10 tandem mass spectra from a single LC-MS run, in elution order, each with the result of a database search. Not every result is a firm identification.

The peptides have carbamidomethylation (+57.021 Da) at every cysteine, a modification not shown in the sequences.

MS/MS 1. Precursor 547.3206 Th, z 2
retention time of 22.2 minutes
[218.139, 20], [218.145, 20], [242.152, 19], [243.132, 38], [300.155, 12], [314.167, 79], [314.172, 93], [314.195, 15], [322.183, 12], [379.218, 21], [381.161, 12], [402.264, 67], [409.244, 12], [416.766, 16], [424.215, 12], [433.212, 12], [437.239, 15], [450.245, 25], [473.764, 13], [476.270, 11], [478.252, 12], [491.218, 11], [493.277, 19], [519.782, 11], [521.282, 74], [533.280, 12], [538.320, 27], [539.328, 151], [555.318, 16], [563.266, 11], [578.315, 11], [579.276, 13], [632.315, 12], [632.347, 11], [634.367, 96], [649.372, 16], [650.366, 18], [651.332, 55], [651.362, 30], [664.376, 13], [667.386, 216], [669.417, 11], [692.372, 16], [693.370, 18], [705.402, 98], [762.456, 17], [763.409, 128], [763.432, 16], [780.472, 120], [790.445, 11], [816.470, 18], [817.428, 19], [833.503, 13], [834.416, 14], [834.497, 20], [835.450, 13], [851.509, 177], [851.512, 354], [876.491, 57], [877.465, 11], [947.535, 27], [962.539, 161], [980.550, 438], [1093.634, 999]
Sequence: IEALQHAIAK
Assignment confidence: very high, 99%
Mods: none
Formula: C49H84N14O14
Precursor mass error: -2.3 ppm
Matched intensity: 68%
Bonds covered: 9 of 9
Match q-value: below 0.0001
Protein: Ferric uptake regulation protein (fur, A0A0H3C2M1)
Termini: one end was not made by the enzyme
Residues whose order the peaks leave open: none
Explained peaks:
243.132,b2
314.172,b3
402.264,y4
409.244,b4-H2O
450.245,internal ALQH
538.320,prec-H2O++
539.328,y5
555.318,b5
650.366,y6-NH3
664.376,a6
667.386,y6
692.372,b6
763.409,b7
780.472,y7
851.509,y8
876.491,b8
947.535,b9
962.539,y9-H2O
980.550,y9
1093.634,prec

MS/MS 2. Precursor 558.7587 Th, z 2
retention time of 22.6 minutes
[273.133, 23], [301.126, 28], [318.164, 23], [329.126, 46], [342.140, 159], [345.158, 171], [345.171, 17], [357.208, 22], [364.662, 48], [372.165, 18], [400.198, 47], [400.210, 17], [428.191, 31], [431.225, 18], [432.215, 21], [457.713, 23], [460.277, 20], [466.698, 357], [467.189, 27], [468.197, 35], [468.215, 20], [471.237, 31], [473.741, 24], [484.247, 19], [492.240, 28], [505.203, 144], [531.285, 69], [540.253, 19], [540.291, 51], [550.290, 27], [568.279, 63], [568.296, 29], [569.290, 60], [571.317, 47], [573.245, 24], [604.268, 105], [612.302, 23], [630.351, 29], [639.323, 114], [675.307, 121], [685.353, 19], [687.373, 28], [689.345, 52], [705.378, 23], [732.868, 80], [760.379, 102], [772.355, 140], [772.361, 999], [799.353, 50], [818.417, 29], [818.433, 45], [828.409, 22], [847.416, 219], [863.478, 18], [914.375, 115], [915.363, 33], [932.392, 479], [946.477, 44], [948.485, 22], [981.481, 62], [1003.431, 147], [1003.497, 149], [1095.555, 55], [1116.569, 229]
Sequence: IACPAVYHAD
Assignment confidence: very high, 99%
Mods: only the fixed ones
Formula: C49H73N13O15S
Precursor mass error: -3.7 ppm
Matched intensity: 59%
Bonds covered: 8 of 9
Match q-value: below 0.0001
Protein: Ornithine carbamoyltransferase (argF, Q9A653)
Termini: one end was not made by the enzyme
Residues whose order the peaks leave open: H8-A9
Explained peaks:
273.133,internal YH-CO
301.126,internal YH
329.126,internal ACP
342.140,y3
345.158,b3
372.165,internal YHA
400.198,internal VYH
428.191,internal CPAV
431.225,internal PAVY
466.698,y8++
471.237,internal AVYH
492.240,b9++
505.203,y4
604.268,y5
639.323,internal PAVYHA
675.307,y6
772.361,y7
914.375,y8-H2O
932.392,y8
1003.431,y9

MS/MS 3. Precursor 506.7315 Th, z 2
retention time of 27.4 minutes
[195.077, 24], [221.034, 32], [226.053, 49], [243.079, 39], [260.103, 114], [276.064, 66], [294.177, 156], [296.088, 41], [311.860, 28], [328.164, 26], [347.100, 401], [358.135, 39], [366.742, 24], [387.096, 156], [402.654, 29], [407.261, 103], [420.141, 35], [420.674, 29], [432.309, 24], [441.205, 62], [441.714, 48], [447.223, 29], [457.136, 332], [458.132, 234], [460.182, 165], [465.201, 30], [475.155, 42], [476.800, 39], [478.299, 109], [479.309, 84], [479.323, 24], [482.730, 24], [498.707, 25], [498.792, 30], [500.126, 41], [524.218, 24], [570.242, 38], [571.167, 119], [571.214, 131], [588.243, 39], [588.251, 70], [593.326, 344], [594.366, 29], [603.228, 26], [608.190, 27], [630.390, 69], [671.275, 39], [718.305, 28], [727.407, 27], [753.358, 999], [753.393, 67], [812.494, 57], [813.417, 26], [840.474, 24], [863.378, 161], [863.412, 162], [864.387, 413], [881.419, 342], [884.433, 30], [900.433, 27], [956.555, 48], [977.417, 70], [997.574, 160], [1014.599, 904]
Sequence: MQCDALFK
Assignment confidence: very high, 99%
Mods: only the fixed ones
Formula: C43H69N11O13S2
Precursor mass error: -3.3 ppm
Matched intensity: 49%
Bonds covered: 6 of 7
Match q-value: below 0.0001
Protein: Uridylate kinase (pyrH, Q9A705)
Termini: one end was not made by the enzyme
Residues whose order the peaks leave open: F7-K8
Explained peaks:
243.079,b2-NH3
260.103,b2
294.177,y2
347.100,internal CDA
407.261,y3
420.141,b3
441.205,y7++
447.223,internal DALF
460.182,internal CDAL
475.155,internal QCDA
478.299,y4
593.326,y5
753.358,y6
863.412,y7-H2O
864.387,y7-NH3
881.419,y7

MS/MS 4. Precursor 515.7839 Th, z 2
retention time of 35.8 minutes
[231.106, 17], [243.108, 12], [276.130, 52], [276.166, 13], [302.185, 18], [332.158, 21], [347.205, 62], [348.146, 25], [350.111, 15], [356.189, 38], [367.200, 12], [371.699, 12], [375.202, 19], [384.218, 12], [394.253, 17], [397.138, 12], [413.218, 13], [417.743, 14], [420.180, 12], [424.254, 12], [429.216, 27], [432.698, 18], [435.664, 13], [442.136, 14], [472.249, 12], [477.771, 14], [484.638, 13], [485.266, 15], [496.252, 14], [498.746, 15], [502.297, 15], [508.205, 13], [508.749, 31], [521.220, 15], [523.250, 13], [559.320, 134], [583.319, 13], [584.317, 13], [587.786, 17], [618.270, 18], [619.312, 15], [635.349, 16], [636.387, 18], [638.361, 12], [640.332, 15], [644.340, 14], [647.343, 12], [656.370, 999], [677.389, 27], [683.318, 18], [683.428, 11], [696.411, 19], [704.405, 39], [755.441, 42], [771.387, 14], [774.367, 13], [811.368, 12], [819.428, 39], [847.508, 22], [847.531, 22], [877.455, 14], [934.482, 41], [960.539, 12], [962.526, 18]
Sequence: AGFVPGVLDR
Assignment confidence: low, 60%
Explained peaks:
276.130,b3
347.205,a4
375.202,b4
472.249,b5
485.266,y4-NH3
502.297,y4
559.320,y5
638.361,y6-H2O
656.370,y6
755.441,y7

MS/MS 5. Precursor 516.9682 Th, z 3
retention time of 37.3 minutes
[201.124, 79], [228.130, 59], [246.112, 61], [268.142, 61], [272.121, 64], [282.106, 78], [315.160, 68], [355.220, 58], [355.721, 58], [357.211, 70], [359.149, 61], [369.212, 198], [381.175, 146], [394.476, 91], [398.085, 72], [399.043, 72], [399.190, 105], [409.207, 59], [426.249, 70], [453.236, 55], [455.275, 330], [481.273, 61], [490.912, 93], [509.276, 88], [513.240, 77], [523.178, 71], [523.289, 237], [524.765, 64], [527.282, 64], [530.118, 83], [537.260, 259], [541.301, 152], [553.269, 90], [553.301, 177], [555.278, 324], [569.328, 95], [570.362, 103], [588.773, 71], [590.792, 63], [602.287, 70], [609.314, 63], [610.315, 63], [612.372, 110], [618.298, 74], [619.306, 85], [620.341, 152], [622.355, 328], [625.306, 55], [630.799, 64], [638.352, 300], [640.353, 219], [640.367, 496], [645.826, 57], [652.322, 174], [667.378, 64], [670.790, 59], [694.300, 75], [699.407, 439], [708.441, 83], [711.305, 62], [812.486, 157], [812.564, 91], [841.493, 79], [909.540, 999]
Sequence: LKDPSVPIQ(+0.98)VNLPK
Assignment confidence: high, 90%
Mods: deamidation on Q9
Formula: C71H121N17O21
Precursor mass error: -6.1 ppm
Matched intensity: 47%
Bonds covered: 6 of 13
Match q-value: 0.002
Protein: Electron transfer flavoprotein-ubiquinone oxidoreductase (fzeA, A0A0H3C7Z9)
Residues whose order the peaks leave open: L1-D3, P4-S5, V10-K14
Explained peaks:
357.211,b3
369.212,b7++
399.190,internal DPSV
455.275,y8++
481.273,b9-H2O++
523.289,b5-H2O
541.301,b5
553.301,internal PIQ(+0.98)VN
570.362,y5
612.372,a6
622.355,b6-H2O
640.367,b6
699.407,y6
812.486,y7
909.540,y8

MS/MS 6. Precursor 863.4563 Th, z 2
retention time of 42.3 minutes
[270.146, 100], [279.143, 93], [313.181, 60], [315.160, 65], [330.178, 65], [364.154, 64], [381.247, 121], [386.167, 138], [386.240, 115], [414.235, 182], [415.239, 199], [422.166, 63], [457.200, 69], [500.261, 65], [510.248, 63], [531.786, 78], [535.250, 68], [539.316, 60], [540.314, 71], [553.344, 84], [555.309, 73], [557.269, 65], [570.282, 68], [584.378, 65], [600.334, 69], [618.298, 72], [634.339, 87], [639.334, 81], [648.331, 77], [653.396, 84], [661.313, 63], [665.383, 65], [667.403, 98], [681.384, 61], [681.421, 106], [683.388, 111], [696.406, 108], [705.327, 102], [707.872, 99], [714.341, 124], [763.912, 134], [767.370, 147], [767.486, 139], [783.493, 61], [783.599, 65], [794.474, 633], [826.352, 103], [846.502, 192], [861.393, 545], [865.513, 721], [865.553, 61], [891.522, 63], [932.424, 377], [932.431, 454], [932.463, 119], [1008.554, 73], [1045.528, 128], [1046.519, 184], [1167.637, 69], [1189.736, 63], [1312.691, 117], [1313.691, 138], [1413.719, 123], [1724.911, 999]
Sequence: GGVVTPGLIAPSSNLGASE
Assignment confidence: high, 90%
Mods: none
Formula: C74H124N20O27
Precursor mass error: +2.1 ppm
Matched intensity: 33%
Bonds covered: 4 of 18
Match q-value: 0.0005
Protein: Imidazolonepropionase related amidohydrolase (CCNA_02051, A0A0H3C8U8)
Termini: one end was not made by the enzyme
Residues whose order the peaks leave open: G1-V4, P6-I9, P11-E19
Explained peaks:
381.247,internal PGLI
386.167,internal PSSN
386.240,a5
414.235,b5
794.474,b9
861.393,y9
865.513,b10
932.431,y10
1413.719,y15

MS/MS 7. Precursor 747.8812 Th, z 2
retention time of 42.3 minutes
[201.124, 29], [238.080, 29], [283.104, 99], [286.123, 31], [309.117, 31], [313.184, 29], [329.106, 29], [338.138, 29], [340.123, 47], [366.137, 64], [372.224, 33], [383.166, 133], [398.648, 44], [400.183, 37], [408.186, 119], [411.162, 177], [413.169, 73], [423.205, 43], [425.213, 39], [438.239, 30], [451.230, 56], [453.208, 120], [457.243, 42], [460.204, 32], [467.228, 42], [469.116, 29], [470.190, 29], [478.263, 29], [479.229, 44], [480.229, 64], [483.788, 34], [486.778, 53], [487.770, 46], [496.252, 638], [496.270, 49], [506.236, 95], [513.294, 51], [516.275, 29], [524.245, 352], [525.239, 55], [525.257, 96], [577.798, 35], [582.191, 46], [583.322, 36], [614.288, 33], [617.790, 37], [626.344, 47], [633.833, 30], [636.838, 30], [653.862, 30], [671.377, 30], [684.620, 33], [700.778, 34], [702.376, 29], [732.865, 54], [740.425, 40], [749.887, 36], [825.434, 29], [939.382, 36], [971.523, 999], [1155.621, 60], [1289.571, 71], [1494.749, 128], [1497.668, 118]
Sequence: unknown

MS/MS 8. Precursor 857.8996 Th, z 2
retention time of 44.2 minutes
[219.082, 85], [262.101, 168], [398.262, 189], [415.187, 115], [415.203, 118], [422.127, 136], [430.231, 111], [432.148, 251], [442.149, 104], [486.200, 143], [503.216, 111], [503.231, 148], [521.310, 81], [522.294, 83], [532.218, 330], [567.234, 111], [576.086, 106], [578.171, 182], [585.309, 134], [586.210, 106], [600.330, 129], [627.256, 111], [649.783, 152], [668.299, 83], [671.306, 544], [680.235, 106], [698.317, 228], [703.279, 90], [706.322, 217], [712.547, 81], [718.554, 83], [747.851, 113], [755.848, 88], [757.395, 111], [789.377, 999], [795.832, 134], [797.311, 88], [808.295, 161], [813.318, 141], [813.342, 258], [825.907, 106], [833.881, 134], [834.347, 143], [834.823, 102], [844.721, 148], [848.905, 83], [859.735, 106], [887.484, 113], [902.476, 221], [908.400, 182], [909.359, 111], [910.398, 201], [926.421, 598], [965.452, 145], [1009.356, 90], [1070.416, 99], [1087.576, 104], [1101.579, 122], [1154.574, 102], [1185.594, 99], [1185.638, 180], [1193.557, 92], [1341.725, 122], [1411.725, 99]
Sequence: SGDNPDQVIPGLM(+15.99)AVGE
Assignment confidence: low, 55%
Explained peaks:
415.203,internal PGLM(+15.99)
585.309,internal PGLM(+15.99)AV
586.210,b6
789.377,y8
813.342,b8
825.907,prec-CH4SO++
848.905,prec-H2O++
902.476,y9
908.400,b9-H2O
926.421,b9
1193.557,b12

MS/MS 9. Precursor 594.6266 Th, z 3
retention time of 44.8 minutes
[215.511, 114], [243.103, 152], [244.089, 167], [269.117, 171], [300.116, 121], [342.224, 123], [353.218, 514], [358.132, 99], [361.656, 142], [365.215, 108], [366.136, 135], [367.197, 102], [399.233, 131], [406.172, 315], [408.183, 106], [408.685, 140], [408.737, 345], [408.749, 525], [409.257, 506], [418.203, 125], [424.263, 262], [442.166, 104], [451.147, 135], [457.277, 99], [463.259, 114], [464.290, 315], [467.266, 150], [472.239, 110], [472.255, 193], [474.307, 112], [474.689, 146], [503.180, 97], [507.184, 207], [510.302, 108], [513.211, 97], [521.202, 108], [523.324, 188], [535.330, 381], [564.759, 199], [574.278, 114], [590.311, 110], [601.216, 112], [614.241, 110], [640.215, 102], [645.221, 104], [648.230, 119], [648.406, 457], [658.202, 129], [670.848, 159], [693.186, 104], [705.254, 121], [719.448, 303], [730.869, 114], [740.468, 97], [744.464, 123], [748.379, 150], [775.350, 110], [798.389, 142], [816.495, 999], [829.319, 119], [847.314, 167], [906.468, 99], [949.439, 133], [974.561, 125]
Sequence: NGAYDGDATTPALAAVFK
Assignment confidence: high, 90%
Mods: none
Formula: C79H120N20O27
Precursor mass error: -2.9 ppm
Matched intensity: 39%
Bonds covered: 7 of 17
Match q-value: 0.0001
Protein: TonB-dependent receptor (CCNA_03023, A0A0H3CAJ6)
Residues whose order the peaks leave open: N1-Y4, G6-T10, A15-K18
Explained peaks:
353.218,internal PALA
406.172,b4
408.749,y8++
451.147,internal YDGD
464.290,y4
503.180,b5-H2O
521.202,b5
523.324,internal PALAAV
535.330,y5
648.406,y6
719.448,y7
816.495,y8
847.314,b9-H2O

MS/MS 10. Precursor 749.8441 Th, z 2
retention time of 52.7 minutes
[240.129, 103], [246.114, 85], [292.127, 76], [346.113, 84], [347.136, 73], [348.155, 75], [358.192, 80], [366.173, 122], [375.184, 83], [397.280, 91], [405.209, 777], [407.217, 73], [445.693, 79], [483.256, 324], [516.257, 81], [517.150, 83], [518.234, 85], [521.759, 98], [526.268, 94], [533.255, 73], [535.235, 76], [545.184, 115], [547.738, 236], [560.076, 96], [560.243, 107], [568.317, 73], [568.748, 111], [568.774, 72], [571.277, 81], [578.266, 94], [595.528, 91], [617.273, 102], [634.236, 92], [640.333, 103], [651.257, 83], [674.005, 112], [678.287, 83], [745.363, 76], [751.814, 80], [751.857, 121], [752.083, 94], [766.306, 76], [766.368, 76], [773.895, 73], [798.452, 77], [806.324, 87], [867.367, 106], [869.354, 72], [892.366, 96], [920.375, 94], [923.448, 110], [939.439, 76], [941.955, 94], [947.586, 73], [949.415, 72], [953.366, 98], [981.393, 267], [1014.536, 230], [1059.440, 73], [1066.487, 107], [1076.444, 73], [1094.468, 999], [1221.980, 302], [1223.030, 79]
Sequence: AGVTCAGGCFIPAAF
Assignment confidence: moderate, 65%
Explained peaks:
405.209,y4
560.243,b6
617.273,b7
939.439,y9
981.393,b10
1076.444,b11-H2O
1094.468,b11

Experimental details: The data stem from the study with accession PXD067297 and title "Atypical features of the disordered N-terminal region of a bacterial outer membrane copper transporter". Organism: Caulobacter vibrioides NA1000. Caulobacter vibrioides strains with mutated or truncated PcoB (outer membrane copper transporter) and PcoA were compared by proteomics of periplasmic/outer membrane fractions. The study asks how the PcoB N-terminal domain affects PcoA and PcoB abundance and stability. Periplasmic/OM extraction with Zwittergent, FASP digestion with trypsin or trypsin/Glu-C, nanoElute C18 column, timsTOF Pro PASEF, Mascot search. Experimental condition: strain: NA1000; medium: PYE. Enzymatic digestion was performed using trypsin. The instrument was timsTOF Pro.